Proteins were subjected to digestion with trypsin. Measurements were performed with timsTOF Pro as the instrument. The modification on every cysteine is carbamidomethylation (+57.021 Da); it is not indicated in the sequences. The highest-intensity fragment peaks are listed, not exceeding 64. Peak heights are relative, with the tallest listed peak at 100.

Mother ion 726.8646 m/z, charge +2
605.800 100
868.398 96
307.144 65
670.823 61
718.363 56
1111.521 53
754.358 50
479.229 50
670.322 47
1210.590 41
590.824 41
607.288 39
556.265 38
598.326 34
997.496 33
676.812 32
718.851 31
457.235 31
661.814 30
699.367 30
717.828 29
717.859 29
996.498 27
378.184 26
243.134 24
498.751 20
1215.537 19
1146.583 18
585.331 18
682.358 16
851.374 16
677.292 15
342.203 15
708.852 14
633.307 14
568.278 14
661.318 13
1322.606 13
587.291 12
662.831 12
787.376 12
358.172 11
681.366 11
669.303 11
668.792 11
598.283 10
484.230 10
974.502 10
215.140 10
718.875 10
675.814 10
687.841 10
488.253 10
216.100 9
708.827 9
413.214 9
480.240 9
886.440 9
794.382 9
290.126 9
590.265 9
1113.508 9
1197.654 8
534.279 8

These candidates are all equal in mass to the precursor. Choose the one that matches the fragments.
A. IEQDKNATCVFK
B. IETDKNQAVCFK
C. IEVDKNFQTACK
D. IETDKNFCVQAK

IEVDKNFQTACK, candidate C.

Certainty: confident
Peak identities:
y2: 307.14
y3: 378.18
y4: 479.23
y5: 607.29
y6: 754.36
y7: 868.40
y8: 996.50
y8(2+): 498.75
y9: 1111.52
y9(2+): 556.27
y10: 1210.59
y10(2+): 605.80
y11(2+): 670.32
b2: 243.13
b3: 342.20
b4: 457.24
b5: 585.33
b6: 699.37
b8: 974.50
b10: 1146.58
y5-NH3: 590.27
y7-NH3: 851.37
y11-NH3: 1322.61
y11-H2O(2+): 661.32
y11-NH3(2+): 661.81
a2: 215.14
precursor-H2O(2+): 717.86
internal DKN: 358.17
y11(2+) isotope: 670.82
y8 isotope: 997.50